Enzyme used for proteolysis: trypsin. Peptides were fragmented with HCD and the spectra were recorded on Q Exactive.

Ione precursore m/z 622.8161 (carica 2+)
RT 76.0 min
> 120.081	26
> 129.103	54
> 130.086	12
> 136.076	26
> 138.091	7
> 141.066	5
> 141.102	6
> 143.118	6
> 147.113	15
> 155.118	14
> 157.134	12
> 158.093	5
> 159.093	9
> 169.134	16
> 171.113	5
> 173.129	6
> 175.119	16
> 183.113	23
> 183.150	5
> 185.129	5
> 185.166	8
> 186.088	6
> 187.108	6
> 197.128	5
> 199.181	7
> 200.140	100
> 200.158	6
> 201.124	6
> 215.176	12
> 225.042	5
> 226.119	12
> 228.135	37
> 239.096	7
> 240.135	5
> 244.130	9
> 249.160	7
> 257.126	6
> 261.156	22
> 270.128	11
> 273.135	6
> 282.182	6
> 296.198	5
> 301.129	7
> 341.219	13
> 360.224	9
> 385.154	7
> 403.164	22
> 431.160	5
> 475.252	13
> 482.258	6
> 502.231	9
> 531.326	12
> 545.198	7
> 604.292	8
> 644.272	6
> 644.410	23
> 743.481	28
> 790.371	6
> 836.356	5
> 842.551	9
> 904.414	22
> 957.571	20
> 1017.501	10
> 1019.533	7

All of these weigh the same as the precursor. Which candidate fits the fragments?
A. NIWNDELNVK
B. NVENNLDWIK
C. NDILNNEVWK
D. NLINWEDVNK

Choose D, NLINWEDVNK.

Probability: 99%
Fragment matches:
129.103: y1-H2O
130.086: y1-NH3
147.113: y1
159.093: imm. W
200.140: a2
228.135: b2
244.130: y2-NH3
261.156: y2
341.219: b3
360.224: y3
431.160: internal WED
475.252: y4
545.198: internal NWED
604.292: y5
790.371: y6
904.414: y7
1017.501: y8